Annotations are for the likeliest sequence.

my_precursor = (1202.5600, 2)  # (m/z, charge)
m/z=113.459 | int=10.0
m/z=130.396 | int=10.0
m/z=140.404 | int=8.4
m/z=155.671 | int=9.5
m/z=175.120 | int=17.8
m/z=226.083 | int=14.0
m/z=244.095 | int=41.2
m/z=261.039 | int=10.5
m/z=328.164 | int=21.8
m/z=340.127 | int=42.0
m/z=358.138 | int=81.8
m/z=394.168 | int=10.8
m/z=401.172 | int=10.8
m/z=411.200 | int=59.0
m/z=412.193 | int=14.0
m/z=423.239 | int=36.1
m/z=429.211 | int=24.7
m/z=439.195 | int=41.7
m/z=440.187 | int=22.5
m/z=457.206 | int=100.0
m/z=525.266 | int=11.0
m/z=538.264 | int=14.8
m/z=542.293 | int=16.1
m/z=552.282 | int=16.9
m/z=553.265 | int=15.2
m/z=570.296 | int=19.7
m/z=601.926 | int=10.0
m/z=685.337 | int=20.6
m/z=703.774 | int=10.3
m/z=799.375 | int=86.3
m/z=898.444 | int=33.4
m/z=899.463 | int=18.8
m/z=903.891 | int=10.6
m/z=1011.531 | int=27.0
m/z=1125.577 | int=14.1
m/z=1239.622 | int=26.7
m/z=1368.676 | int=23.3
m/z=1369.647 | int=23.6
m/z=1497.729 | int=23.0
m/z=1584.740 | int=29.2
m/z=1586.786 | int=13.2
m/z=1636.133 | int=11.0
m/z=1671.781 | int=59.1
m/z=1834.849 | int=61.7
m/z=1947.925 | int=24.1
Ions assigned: 175.120 is y1 +R, 423.239 is y3 +TF, 538.264 is y4 +D, 685.337 is y5 +F, 799.375 is y6 +N, 898.444 is y7 +V, 1011.531 is y8 +L, 1125.577 is y9 +N, 1239.622 is y10 +N, 1368.676 is y11 +E, 1497.729 is y12 +E, 1584.740 is y13 +S, 1671.781 is y14 +S, 1834.849 is y15 +Y, 1947.925 is y16 +I, 244.095 is b2 +EN, 358.138 is b3 +N, 457.206 is b4 +V, 570.296 is b5 +I, 226.083 is b2-H2O, 340.127 is b3-H2O, 439.195 is b4-H2O, 440.187 is b4-NH3, 552.282 is b5-H2O, 553.265 is b5-NH3, 429.211 is a4, 328.164 is internal NNV
Call: ENNVIYSSEENNLVNFDTFR (99%)
Molecular formula: C104H154N28O38
Calculated monoisotopic mass: 2403.0979 Da
Precursor mass error: +3.1 ppm
Share of listed intensity explained: 78%
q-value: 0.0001
Protein: Glycerol-3-phosphate dehydrogenase, mitochondrial (GUT2, P32191)
Protein positions: 554-573
Neutral mass: 2403.105 Da
Order not shown by the fragments: E1-N2, T18-F19

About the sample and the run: The biological material was derived from Saccharomyces cerevisiae. The sample: material: mitochondria; genotype: fmp40 deletion; method: Orbitrap Exploris 480, DDA positive mode. Proteolysis: trypsin. Precursor fragmentation: HCD.